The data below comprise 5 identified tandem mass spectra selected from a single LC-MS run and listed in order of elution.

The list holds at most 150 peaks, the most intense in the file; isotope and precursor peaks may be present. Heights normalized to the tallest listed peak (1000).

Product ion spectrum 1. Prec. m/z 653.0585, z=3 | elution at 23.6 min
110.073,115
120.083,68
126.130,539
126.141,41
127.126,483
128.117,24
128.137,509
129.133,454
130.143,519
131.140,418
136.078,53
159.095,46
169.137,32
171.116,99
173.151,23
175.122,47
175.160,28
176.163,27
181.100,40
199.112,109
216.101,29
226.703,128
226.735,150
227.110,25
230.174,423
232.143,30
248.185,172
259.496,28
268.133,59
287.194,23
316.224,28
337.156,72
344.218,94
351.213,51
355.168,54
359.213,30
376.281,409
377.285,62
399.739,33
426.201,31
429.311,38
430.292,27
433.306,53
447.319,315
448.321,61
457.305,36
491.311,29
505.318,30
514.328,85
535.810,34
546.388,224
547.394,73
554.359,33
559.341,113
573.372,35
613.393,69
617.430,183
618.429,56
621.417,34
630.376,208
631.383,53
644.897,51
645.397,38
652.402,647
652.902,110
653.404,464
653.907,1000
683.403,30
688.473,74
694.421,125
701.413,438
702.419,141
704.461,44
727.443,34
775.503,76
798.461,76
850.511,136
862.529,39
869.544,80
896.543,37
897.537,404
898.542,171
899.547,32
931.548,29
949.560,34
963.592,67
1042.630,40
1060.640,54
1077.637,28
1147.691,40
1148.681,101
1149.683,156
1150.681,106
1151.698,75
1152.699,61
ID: [TMT6plex]-SIEAAPVPTSSAAVAK[TMT6plex] - 0.99
Monoisotopic mass: 1956.1297 Da
Intensity explained: 58%
Neutral mass: 1956.154 Da
Fragment annotation:
- tag reporter, 126.130
- tag reporter, 127.126
- tag reporter, 128.137
- tag reporter, 129.133
- tag reporter, 130.143
- tag reporter, 131.140
- int(AV), 171.116
- int(PT-18), 181.100
- int(PT), 199.112
- whole tag, 230.174
- y1, 376.281
- y1 M+1, 377.285
- y2-18, 429.311
- b2, 430.292
- y2, 447.319
- y2 M+1, 448.321
- y3, 546.388
- y3 M+1, 547.394
- b3, 559.341
- y4, 617.430
- y4 M+1, 618.429
- b4, 630.376
- b4 M+1, 631.383
- b5-18, 683.403
- y5, 688.473
- b5, 701.413
- b5 M+1, 702.419
- y6, 775.503
- b6, 798.461
- y7, 862.529
- a7, 869.544
- b7, 897.537
- b7 M+1, 898.542
- b7 M+2, 899.547
- y8, 963.592
- y9-18, 1042.630
- y9, 1060.640
- b9-18, 1077.637
Likely also present: [TMT6plex]-NIGVGGFGK[TMT6plex], 2+, precursor 653.91. Ions: y2 433.306, b2 457.305, b3 514.328, b4 613.393, y5 694.421, b6 727.443, y7 850.511

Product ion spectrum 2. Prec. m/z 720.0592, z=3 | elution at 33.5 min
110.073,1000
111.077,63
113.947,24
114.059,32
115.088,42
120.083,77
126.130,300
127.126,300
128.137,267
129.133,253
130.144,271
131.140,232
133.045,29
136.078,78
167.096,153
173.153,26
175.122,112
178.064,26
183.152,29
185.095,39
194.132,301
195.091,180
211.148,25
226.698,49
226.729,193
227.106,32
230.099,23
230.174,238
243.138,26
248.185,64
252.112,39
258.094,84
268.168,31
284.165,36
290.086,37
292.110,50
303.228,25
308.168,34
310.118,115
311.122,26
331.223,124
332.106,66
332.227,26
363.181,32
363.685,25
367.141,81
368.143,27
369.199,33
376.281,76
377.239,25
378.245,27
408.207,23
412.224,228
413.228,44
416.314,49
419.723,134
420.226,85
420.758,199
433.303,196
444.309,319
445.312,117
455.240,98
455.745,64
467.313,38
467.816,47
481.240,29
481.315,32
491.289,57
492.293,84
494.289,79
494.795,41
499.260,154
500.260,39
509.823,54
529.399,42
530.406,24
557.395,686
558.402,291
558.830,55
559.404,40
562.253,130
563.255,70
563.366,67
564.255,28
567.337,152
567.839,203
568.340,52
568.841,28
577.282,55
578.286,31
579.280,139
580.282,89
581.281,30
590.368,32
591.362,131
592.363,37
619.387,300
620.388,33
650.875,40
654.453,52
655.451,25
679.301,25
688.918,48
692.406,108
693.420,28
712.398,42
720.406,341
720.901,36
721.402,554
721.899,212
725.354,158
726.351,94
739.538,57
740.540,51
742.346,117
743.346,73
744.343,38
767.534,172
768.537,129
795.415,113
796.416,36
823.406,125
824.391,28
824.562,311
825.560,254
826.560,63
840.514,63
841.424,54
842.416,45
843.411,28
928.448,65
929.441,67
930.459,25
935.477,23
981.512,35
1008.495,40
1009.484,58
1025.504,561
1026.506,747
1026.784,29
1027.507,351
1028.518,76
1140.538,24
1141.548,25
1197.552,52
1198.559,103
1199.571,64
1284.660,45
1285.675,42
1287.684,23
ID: [TMT6plex]-TILPLGHGDPSVYPC[Carbamidomethyl]FR - 0.99
Monoisotopic mass: 2157.1244 Da
Intensity explained: 56%
Neutral mass: 2157.156 Da
Fragment annotation:
- immonium H, 110.073
- immonium H M+1, 111.077
- immonium F, 120.083
- tag reporter, 126.130
- tag reporter, 127.126
- tag reporter, 128.137
- tag reporter, 129.133
- tag reporter, 130.144
- tag reporter, 131.140
- immonium C(cam), 133.045
- immonium Y, 136.078
- int(GH-28), 167.096
- y1, 175.122
- int(LP-28), 183.152
- int(PS), 185.095
- int(GH), 195.091
- int(LP), 211.148
- int(PC[Carbamidomethyl]-28), 230.099
- whole tag, 230.174
- int(GHG), 252.112
- int(PC[Carbamidomethyl]), 258.094
- int(PLG), 268.168
- int(PSV), 284.165
- a1, 303.228
- int(HGD), 310.118
- int(HGD) M+1, 311.122
- b1, 331.223
- b1 M+1, 332.227
- int(GHGD), 367.141
- int(GHGD) M+1, 368.143
- a2, 416.314
- b2, 444.309
- b2 M+1, 445.312
- b7(2+), 481.315
- b8(2+), 509.823
- a3, 529.399
- a3 M+1, 530.406
- b3, 557.395
- b3 M+1, 558.402
- b3 M+2, 559.404
- y4-17, 562.253
- y4-17 M+1, 563.255
- y4-17 M+2, 564.255
- b9(2+), 567.337
- b9(2+) M+1, 567.839
- b9(2+) M+2, 568.340
- b9(2+) M+3, 568.841
- int(PLGHGD), 577.282
- int(PLGHGD) M+1, 578.286
- y4, 579.280
- y4 M+1, 580.282
- y4 M+2, 581.281
- b4, 654.453
- b4 M+1, 655.451
- a5, 739.538
- a5 M+1, 740.540
- y5, 742.346
- y5 M+1, 743.346
- y5 M+2, 744.343
- b5, 767.534
- b5 M+1, 768.537
- y6-17, 824.391
- b6, 824.562
- b6 M+1, 825.560
- b6 M+2, 826.560
- y6, 841.424
- y6 M+1, 842.416
- y6 M+2, 843.411
- y7, 928.448
- y7 M+1, 929.441
- y7 M+2, 930.459
- y8, 1025.504
- y9, 1140.538
- y9 M+1, 1141.548
- y10, 1197.552

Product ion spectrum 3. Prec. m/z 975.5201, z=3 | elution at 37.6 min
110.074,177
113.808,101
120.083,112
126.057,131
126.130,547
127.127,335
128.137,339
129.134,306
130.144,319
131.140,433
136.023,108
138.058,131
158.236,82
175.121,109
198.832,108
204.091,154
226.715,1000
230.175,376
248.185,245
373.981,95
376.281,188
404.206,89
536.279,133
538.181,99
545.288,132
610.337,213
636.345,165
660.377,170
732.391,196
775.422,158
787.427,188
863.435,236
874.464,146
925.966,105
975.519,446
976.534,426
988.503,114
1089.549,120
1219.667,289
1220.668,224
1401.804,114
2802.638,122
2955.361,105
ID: [TMT6plex]-EEWISNTVTAVM[Oxidation]VPPHIDGSEIVR - 0.90
Monoisotopic mass: 2923.4952 Da
Intensity explained: 53%
Neutral mass: 2923.538 Da
Fragment annotation:
- immonium H, 110.074
- tag reporter, 126.130
- tag reporter, 127.127
- tag reporter, 128.137
- tag reporter, 129.134
- tag reporter, 130.144
- tag reporter, 131.140
- y1, 175.121
- whole tag, 230.175
- y11(2+), 610.337
- y6, 660.377
- y7, 775.422
- b4, 787.427
- b5, 874.464
- prec(3+), 975.519
- b6, 988.503
- b7, 1089.549
- y11, 1219.667
- y11 M+1, 1220.668

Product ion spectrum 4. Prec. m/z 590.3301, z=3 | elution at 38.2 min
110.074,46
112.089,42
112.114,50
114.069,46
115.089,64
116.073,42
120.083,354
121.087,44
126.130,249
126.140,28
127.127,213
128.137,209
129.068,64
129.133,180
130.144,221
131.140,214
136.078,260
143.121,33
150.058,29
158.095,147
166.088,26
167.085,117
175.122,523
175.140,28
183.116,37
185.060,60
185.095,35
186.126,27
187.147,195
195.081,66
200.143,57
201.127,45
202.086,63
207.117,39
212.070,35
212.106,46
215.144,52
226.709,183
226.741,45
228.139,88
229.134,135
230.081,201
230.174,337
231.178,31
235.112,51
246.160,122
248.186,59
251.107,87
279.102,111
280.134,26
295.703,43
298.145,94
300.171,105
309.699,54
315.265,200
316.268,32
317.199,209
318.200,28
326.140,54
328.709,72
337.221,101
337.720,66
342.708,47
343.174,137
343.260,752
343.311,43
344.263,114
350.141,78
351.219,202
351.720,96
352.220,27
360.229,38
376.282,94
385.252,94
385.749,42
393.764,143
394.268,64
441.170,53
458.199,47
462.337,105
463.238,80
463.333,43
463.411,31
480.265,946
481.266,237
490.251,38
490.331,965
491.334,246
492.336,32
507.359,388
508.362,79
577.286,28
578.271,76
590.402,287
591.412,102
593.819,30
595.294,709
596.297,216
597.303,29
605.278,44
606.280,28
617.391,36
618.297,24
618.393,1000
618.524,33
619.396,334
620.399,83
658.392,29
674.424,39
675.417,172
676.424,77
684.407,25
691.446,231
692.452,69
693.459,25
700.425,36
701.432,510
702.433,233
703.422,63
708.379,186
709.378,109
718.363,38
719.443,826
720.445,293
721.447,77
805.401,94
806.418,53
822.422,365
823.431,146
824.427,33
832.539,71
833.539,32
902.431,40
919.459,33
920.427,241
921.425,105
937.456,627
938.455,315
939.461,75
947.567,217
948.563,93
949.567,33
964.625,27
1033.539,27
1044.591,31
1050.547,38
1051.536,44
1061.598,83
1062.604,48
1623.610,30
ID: [TMT6plex]-LFQTIDNLDYAAR - 0.99
Monoisotopic mass: 1767.9358 Da
Intensity explained: 76%
Neutral mass: 1767.968 Da
Fragment annotation:
- immonium R-17, 112.089
- immonium F, 120.083
- immonium F M+1, 121.087
- tag reporter, 126.130
- tag reporter, 127.127
- tag reporter, 128.137
- tag reporter, 129.133
- tag reporter, 130.144
- tag reporter, 131.140
- immonium Y, 136.078
- y1-17, 158.095
- y1, 175.122
- int(TI-28), 187.147
- int(NL-28), 200.143
- int(DN-28), 202.086
- int(YA-28), 207.117
- int(TI), 215.144
- int(NL), 228.139
- y2-17, 229.134
- int(DN), 230.081
- whole tag, 230.174
- whole tag M+1, 231.178
- int(YA), 235.112
- y2, 246.160
- int(DY-28), 251.107
- int(DY), 279.102
- y3-17, 300.171
- a1, 315.265
- a1 M+1, 316.268
- y3, 317.199
- y3 M+1, 318.200
- b1, 343.260
- b1 M+1, 344.263
- int(DYA), 350.141
- int(DNLD), 458.199
- a2, 462.337
- y4-17, 463.238
- a2 M+1, 463.333
- y4, 480.265
- y4 M+1, 481.266
- b2, 490.331
- b2 M+1, 491.334
- b2 M+2, 492.336
- y5-18, 577.286
- y5-17, 578.271
- y5, 595.294
- y5 M+1, 596.297
- y5 M+2, 597.303
- b3, 618.393
- b3 M+1, 619.396
- b3 M+2, 620.399
- a4, 691.446
- a4 M+1, 692.452
- a4 M+2, 693.459
- b4-18, 701.432
- b4-18 M+1, 702.433
- y6, 708.379
- y6 M+1, 709.378
- b4, 719.443
- b4 M+1, 720.445
- b4 M+2, 721.447
- y7-17, 805.401
- y7-17 M+1, 806.418
- y7, 822.422
- y7 M+1, 823.431
- y7 M+2, 824.427
- y8-17, 920.427
- y8-17 M+1, 921.425
- y8, 937.456
- y8 M+1, 938.455
- y8 M+2, 939.461
- y9, 1050.547
- y9 M+1, 1051.536
- b7, 1061.598
- b7 M+1, 1062.604

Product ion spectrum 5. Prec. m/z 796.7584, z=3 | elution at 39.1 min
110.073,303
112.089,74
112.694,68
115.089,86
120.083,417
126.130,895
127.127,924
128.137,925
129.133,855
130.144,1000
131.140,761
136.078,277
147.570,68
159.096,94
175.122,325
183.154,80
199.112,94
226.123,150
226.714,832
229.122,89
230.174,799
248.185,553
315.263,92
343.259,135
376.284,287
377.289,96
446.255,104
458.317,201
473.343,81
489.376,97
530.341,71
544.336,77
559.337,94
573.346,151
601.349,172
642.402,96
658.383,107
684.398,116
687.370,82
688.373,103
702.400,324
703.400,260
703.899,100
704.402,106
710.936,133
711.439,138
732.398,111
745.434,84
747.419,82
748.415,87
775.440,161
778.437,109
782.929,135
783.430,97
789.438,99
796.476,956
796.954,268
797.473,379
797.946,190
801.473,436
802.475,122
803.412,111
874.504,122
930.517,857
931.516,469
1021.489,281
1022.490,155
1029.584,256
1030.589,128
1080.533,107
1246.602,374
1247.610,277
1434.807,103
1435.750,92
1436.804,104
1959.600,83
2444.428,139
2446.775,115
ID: [TMT6plex]-IEETVEVLPQSMDDDLVAR - 0.99
Monoisotopic mass: 2387.2093 Da
Intensity explained: 59%
Neutral mass: 2387.253 Da
Fragment annotation:
- immonium R-17, 112.089
- tag reporter, 126.130
- tag reporter, 127.127
- tag reporter, 128.137
- tag reporter, 129.133
- tag reporter, 130.144
- tag reporter, 131.140
- y1, 175.122
- whole tag, 230.174
- a1, 315.263
- b1, 343.259
- y4, 458.317
- y5, 573.346
- b3, 601.349
- b4-18, 684.398
- y6, 688.373
- b4, 702.400
- b4 M+1, 703.400
- b4 M+2, 704.402
- b5, 801.473
- b5 M+1, 802.475
- y7, 803.412
- b6, 930.517
- b6 M+1, 931.516
- y9, 1021.489
- y9 M+1, 1022.490
- b7, 1029.584
- b7 M+1, 1030.589
- y11, 1246.602
- y11 M+1, 1247.610
- b11-18, 1436.804

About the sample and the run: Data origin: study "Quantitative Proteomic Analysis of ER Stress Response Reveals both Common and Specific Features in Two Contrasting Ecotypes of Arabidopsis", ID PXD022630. Sample species: Arabidopsis thaliana. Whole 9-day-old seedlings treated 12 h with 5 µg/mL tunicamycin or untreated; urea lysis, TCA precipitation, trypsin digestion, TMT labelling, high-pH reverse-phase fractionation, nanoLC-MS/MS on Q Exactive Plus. The sample: material: whole seedlings. Protease for the digest: trypsin. Fragmentation method: HCD.